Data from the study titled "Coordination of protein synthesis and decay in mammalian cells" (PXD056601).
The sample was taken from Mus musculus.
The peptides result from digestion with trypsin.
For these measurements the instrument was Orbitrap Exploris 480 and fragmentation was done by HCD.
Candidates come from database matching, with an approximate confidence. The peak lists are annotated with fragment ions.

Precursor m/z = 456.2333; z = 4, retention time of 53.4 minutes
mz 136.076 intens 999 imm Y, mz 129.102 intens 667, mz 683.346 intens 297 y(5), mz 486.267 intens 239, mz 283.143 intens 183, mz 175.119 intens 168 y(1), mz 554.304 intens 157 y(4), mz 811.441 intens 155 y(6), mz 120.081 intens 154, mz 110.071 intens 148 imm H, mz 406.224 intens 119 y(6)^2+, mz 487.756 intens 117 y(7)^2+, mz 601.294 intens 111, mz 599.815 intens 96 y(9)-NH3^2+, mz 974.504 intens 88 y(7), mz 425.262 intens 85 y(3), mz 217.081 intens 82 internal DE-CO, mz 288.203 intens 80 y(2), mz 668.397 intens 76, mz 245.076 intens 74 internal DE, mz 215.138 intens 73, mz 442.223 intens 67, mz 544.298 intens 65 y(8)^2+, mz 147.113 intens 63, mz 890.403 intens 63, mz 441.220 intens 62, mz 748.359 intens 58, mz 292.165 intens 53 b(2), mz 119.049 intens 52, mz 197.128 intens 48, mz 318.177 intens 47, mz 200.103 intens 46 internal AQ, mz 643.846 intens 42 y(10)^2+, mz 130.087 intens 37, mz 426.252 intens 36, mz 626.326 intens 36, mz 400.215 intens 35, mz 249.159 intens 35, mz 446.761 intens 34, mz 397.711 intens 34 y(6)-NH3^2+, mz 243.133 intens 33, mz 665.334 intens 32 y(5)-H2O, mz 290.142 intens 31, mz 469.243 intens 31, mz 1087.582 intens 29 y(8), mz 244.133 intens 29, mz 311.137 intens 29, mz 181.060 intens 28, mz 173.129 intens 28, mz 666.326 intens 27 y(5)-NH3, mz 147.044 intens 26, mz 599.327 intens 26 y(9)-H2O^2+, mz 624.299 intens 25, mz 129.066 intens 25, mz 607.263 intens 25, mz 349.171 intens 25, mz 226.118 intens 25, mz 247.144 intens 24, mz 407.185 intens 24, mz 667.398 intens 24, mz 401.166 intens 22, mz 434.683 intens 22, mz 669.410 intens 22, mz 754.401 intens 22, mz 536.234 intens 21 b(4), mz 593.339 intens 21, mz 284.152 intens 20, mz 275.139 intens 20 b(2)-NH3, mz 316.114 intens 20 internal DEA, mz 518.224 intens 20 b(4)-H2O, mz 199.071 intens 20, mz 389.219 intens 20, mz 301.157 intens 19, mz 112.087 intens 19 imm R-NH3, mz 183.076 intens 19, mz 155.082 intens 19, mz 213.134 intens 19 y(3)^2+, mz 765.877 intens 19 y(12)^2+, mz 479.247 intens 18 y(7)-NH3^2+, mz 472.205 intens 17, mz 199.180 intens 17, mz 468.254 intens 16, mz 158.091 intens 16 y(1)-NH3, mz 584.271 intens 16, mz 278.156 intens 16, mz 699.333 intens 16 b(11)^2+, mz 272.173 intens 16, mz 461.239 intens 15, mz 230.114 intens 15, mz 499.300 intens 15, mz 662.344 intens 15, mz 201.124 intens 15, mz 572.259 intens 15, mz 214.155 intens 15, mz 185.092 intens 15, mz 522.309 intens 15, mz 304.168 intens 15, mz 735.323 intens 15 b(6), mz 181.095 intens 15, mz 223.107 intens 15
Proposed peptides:
1. YKDEAQLYKEEHLR (prob. 0.99)
Formula: C81H124N22O26
Theoretical neutral mass: 1820.9057 Da
Protein's organism: Mus musculus
Residues whose order the peaks leave open: Y1-K2, D3-E4, A5-Q6
Likely interfering peptide: YFDPANGK, charge 2, m/z 456.22; its peaks: y(1) 147.113, b(2) 311.137, y(3) 318.177, y(5) 486.267, y(6) 601.294, y(7) 748.359